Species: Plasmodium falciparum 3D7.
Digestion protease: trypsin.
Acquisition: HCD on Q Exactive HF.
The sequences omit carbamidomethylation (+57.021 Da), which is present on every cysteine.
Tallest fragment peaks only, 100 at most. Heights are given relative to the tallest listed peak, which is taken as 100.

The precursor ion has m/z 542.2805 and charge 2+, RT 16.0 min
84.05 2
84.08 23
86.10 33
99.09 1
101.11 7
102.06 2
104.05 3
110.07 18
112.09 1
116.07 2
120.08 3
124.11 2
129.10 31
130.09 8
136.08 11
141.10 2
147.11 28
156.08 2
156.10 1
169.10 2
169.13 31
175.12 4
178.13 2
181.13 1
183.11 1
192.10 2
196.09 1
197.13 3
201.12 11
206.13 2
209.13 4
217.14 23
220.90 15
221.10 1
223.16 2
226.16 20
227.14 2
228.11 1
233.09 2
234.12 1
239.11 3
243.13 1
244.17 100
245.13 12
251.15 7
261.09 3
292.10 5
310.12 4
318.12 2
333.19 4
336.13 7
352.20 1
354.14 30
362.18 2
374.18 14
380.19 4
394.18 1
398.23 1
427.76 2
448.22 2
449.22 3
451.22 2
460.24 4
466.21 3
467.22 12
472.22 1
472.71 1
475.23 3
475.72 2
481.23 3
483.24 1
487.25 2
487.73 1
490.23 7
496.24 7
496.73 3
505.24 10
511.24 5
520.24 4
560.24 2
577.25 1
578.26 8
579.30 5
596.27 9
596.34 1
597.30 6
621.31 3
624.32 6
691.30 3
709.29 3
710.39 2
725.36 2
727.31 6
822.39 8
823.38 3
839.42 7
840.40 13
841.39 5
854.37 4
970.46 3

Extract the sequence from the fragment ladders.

From precursor m/z 542.2805 and charge 2+, the neutral mass comes to 1082.546 Da.

From the C-terminus, the y series, with water plus one proton (19.018) as its origin:
y1 147.11: +128.09 = K
y2 244.17: +97.06 = P
y4 460.24: +216.07 = maybe D + T, or E + S; order not shown
y5 597.30: +137.06 = H
y6 710.39: +113.09 = L/I
y7 839.42: +129.03 = E
y8 970.46: +131.04 = M
Interval from the last y ion to the full peptide (MH+): 113.09 = L/I

b ions in order from the N-terminus, measured from a proton (1.007):
b2 245.13: +244.12 = maybe F + P, or L/I + M; order not shown
b3 374.18: +129.05 = E
b5 624.32: +250.14 = maybe H + L/I; order not shown
b6 725.36: +101.04 = T
b7 840.40: +115.04 = D
Beyond the last b ion, up to the whole peptide (MH+, less water): 225.14 = maybe K + P; order not shown

LMELHTDPK, calculated mass 1082.543 Da, is the peptide that was matched. These steps cannot tell L from I.

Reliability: 0.99
Peak assignments: 84.05 -> imm E-H2O, 84.08 -> imm K-NH3, 86.10 -> imm L/I, 101.11 -> imm K, 102.06 -> imm E, 104.05 -> imm M, 110.07 -> imm H, 129.10 -> y1-H2O, 130.09 -> y1-NH3, 147.11 -> y1, 217.14 -> a2, 221.10 -> internal HT-H2O, 223.16 -> internal LH-CO, 226.16 -> y2-H2O, 227.14 -> y2-NH3, 233.09 -> internal ME-CO, 239.11 -> internal HT, 243.13 -> internal EL, 244.17 -> y2, 245.13 -> b2, 251.15 -> internal LH, 261.09 -> internal ME, 336.13 -> internal HTD-H2O, 352.20 -> internal LHT, 354.14 -> internal HTD, 374.18 -> b3, 380.19 -> internal ELH, 460.24 -> y4, 467.22 -> internal LHTD, 511.24 -> internal MELH, 579.30 -> y5-H2O, 597.30 -> y5, 624.32 -> b5, 710.39 -> y6, 725.36 -> b6, 822.39 -> b7-H2O, 839.42 -> y7, 840.40 -> b7, 970.46 -> y8